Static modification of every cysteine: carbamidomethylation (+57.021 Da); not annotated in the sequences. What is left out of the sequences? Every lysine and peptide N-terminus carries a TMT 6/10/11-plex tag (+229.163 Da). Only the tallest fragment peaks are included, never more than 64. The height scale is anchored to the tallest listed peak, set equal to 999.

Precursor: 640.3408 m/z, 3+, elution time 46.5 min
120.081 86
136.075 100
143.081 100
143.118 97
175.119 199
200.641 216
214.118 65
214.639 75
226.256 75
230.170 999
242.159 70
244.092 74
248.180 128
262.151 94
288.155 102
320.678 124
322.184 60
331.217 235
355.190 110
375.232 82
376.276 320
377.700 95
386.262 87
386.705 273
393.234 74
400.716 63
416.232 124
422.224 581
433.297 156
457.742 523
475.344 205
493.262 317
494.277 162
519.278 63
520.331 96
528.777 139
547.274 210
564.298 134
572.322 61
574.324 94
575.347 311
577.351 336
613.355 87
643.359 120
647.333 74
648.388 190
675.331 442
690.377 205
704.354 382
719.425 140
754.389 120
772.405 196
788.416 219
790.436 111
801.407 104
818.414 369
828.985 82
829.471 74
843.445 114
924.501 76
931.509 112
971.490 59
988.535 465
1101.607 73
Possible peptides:
* TPM(ox)ENIGLQDSLLSR | very high
Modifications: oxidation on M3
Molecular formula: C78[13C]4H140N21[15N]O28S
Monoisotopic mass: 1918.0033 Da
Mass error: -1.4 ppm
From protein: DNA replication licensing factor MCM3 (MCM3, P25205)
Protein positions: 464-478
Observed mass: 1918.001 Da
Residues whose order the peaks leave open: P2-E4, L8-Q9, S11-L12
Explained peaks:
y1 175.119
cleaved tag 230.170
y2 262.151
b1 331.217
y3 375.232
y7-H2O^2+ 400.716
y8-NH3^2+ 457.742
y5 575.347
y6 690.377
b4 704.354
b5-CH4SO 754.389
y7-NH3 801.407
y8 931.509
y9 988.535
y10 1101.607

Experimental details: The specimen is from Homo sapiens. Sample details: strain: SaOS-2; material: osteosarcoma cells; tmt mix: MST4 overexpression and empty vector control, three replicates each. Proteins were digested with trypsin. Instrument and fragmentation method: Orbitrap Fusion, HCD.